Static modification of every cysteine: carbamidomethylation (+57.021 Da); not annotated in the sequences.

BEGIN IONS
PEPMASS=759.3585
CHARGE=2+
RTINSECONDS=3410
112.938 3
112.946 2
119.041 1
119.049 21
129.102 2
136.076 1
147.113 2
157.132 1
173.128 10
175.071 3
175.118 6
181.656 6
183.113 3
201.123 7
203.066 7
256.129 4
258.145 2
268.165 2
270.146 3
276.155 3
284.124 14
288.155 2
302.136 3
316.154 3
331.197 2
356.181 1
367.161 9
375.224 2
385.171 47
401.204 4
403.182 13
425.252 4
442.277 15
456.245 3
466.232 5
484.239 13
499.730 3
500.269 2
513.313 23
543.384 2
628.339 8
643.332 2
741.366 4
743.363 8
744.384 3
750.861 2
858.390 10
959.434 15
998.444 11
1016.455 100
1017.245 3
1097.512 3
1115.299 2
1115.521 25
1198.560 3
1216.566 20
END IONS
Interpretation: DSVTVGTDDDAPGLR
Probability correct: 99%
Lower-ranked matches: none close
Modifications: none
Chemical formula: C61H100N18O27
Theoretical neutral mass: 1516.7005 Da
Intensity explained: 80%
Bonds covered: 11 of 14
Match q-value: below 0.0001
Neutral mass: 1516.702 Da
Identified fragments: {"int. VT-CO": 173.128, "a2": 175.071, "y1": 175.118, "int. VT-H2O": 183.113, "int. VT": 201.123, "b2": 203.066, "int. TVG": 258.145, "int. PGL": 268.165, "int. SVT-H2O": 270.146, "b3-H2O": 284.124, "int. SVT": 288.155, "b3": 302.136, "b4-H2O": 385.171, "b4": 403.182, "y4-NH3": 425.252, "y4": 442.277, "b5-H2O": 484.239, "y10-H2O++": 499.730, "y5": 513.313, "y6": 628.339, "y7": 743.363, "y8": 858.390, "y9": 959.434, "y10-H2O": 998.444, "y10": 1016.455, "y11-H2O": 1097.512, "y11": 1115.521, "y12-H2O": 1198.560, "y12": 1216.566}

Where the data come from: Derived from Mycobacterium tuberculosis H37Rv. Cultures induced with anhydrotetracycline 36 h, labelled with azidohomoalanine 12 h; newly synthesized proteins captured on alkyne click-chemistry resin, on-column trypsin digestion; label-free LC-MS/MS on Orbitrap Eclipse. Protease used: trypsin. What were the spectra measured on? Orbitrap Eclipse.